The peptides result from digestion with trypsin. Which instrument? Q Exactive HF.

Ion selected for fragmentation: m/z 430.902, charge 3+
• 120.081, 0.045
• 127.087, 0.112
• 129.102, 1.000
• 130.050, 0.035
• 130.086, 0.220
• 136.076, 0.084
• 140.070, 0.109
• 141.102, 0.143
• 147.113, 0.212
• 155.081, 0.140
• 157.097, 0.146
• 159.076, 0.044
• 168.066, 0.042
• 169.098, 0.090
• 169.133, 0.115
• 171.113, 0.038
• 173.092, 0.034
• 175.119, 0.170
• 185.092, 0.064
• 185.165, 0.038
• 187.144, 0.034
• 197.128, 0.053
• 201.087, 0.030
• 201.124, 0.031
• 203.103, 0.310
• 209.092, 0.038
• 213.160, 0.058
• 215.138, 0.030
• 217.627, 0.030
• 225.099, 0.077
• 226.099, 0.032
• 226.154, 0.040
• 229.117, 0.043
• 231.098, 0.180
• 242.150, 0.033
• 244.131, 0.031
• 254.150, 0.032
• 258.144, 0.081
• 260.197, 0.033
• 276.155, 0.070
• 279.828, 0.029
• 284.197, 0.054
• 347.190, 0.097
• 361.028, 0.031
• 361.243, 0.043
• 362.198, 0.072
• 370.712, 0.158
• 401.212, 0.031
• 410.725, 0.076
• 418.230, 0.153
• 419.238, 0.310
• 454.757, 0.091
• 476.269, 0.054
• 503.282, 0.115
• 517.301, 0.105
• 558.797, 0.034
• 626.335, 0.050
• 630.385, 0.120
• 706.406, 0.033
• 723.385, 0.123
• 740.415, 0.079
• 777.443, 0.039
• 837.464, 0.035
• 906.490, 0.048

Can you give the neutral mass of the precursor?
With 1.00728 as the proton mass, (m/z − 1.00728) × 3 = 1289.684 Da.

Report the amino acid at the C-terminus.
Arginine, written R.

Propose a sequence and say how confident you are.
GVEPAPPGARSPR
Confidence: secure, 99%

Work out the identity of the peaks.
129.10 -> a2 | 419.24 -> y8^2 | 175.12 -> y1 | 370.71 -> y7^2 | 157.10 -> b2 | 141.10 -> internal PA-CO | 155.08 -> internal PG | 723.39 -> y7-NH3 | 503.28 -> y10^2 | 127.09 -> internal PG-CO | 454.76 -> y9^2 | 169.10 -> internal PA | 258.14 -> a3 | 740.42 -> y7 | 410.73 -> y8-NH3^2 | 362.20 -> y7-NH3^2 | 185.09 -> internal SP | 626.34 -> y6-NH3 | 229.12 -> internal VE | 837.46 -> y8 | 558.80 -> b12^2 | 201.12 -> internal VE-CO

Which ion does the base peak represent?
The signal at m/z 129.102 corresponds to a2, namely the first 2 residues (GV), charge 1+, minus CO.